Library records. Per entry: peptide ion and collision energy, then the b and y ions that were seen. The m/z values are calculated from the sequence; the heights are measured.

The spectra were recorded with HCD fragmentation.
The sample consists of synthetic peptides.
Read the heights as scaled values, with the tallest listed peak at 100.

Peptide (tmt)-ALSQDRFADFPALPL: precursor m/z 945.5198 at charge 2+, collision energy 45
229.155 100 = y(2) | 617.325 63 = b(9)++ | 301.207 52 = b(1) | 414.291 35 = b(2) | 744.409 25 = b(5)
501.323 20 = b(3) | 1233.642 19 = b(9) | 629.382 14 = b(4) | 559.811 5 = b(8)++ | 739.385 5 = b(11)++
690.859 4 = b(10)++ | 524.293 2 = b(7)++ | 900.510 2 = b(6) | 1118.616 2 = b(8) | 132.102 1 = y(1)
342.239 1 = y(3) | 1146.631 1 = y(10)

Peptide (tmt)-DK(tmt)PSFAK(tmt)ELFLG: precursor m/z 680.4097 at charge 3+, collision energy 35
848.016 100 = y(11)++ | 345.197 87 = b(1) | 351.731 70 = b(2)++ | 795.977 43 = b(8)++ | 852.519 35 = b(9)++
517.308 30 = b(5)++ | 443.774 26 = b(4)++ | 926.053 26 = b(10)++ | 189.123 22 = y(2) | 731.455 22 = b(7)++
1337.767 22 = y(10) | 552.826 17 = b(6)++ | 503.810 13 = y(7)++ | 935.576 13 = y(6) | 1006.613 13 = y(7)
336.192 9 = y(3) | 400.258 9 = b(3)++ | 702.455 9 = b(2) | 1240.714 4 = y(9)

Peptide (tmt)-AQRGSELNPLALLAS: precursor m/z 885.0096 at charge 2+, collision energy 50
543.299 100 = b(8)++ | 591.825 42 = b(9)++ | 1085.590 26 = b(8) | 486.277 19 = b(7)++ | 858.463 15 = b(6)
301.207 13 = b(1) | 429.266 10 = b(2) | 971.547 7 = b(7) | 585.367 5 = b(3) | 648.367 4 = b(10)++
177.087 3 = y(2) | 106.050 2 = y(1) | 729.421 2 = b(5) | 642.388 1 = b(4)

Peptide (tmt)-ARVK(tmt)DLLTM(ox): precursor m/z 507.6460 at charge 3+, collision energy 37
514.834 100 = b(5)++ | 166.053 44 = y(1) | 571.377 44 = b(6)++ | 627.919 41 = b(7)++ | 267.101 22 = y(2)
678.442 19 = b(8)++ | 457.308 11 = b(2) | 229.158 7 = b(2)++ | 610.865 7 = y(8)++

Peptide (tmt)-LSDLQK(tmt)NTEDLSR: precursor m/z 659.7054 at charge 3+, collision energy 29
801.941 100 = b(10)++ | 716.901 73 = y(10)++ | 375.235 64 = y(3) | 545.313 45 = b(3) | 175.119 18 = y(1)
744.427 18 = b(9)++ | 817.931 18 = y(12)++ | 901.999 18 = b(12)++ | 343.254 9 = b(1) | 490.262 9 = y(4)
572.361 9 = b(6)++ | 858.483 9 = b(11)++

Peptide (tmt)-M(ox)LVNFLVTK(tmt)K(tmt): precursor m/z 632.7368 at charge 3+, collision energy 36
834.581 100 = y(3) | 760.502 86 = y(9)++ | 933.650 86 = y(4) | 376.276 82 = y(1) | 654.426 75 = y(7)++
703.960 75 = y(8)++ | 597.405 68 = y(6)++ | 417.794 57 = y(3)++ | 467.328 50 = y(4)++ | 703.401 36 = b(4)
377.206 32 = b(1) | 733.534 32 = y(2) | 1046.734 32 = y(5) | 523.871 29 = y(5)++ | 850.469 29 = b(5)
367.270 25 = y(2)++ | 490.290 25 = b(2) | 1520.927 25 = b(9) | 589.358 21 = b(3) | 1307.845 21 = y(7)
963.553 18 = b(6) | 1193.802 14 = y(6) | 1062.622 7 = b(7)